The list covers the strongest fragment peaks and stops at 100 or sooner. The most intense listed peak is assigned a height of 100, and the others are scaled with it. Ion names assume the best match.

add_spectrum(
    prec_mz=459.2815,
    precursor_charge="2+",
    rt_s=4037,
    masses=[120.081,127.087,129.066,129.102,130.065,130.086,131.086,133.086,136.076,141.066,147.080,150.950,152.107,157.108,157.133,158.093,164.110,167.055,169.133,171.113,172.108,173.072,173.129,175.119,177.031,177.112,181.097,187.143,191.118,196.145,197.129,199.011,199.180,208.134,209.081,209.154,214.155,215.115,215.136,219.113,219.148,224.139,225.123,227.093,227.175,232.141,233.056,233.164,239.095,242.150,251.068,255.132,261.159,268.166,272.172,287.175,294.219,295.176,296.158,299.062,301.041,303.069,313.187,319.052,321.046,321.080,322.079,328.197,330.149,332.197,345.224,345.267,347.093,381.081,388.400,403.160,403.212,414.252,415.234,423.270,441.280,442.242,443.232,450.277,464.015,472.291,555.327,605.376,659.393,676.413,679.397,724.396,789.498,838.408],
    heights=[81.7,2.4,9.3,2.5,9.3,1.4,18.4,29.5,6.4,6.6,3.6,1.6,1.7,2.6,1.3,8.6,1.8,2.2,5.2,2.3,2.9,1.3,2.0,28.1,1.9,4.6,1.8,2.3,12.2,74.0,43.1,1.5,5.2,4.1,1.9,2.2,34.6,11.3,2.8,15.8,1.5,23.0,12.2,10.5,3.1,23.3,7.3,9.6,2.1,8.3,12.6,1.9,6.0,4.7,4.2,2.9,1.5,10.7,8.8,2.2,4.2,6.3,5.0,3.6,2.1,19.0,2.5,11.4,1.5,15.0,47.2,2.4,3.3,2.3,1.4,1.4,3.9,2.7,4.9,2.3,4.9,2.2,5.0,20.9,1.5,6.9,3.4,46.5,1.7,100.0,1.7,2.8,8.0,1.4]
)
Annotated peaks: y1 +R at 175.119; y2 +G at 232.141; y3 +L at 345.224; y5 +FL at 605.376; y6 +A at 676.413; y7 +L at 789.498; b2 +QL at 242.150; b3 +A at 313.187; y1-H2O at 157.108; y1-NH3 at 158.093; y2-NH3 at 215.115; y3-NH3 at 328.197; y4-NH3 at 441.280; y6-NH3 at 659.393; b2-H2O at 224.139; b2-NH3 at 225.123; b3-H2O at 295.176; b3-NH3 at 296.158; b4-H2O at 442.242; b4-NH3 at 443.232; b5-H2O at 555.327; a2 at 214.155; parent-H2O++ at 450.277; LG internal at 171.113; AF-CO internal at 191.118; LL-CO internal at 199.180; AF internal at 219.113; LL internal at 227.175; FL-CO internal at 233.164; FL internal at 261.159; LAF internal at 332.197; Imm-F at 120.081
Putative peptide: QLAFLLGR
Probability: 0.99
Close rivals: n/a
PTMs: none | Formula: C43H72N12O10 | Theoretical neutral mass: 916.5494 Da | Intensity explained: 60% | Backbone bonds with an ion: 6 of 7 | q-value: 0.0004 | From protein: Psmd2 protein (PTSG_07610, F2UH94) | Location: 296-303 | Residues whose order the peaks leave open: F4-L5

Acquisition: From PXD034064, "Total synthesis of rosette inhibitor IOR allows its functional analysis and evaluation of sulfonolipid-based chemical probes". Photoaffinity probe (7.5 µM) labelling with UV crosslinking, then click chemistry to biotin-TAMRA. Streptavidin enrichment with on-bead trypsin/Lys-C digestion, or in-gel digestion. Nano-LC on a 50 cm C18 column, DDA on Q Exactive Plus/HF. Proteins were digested with trypsin.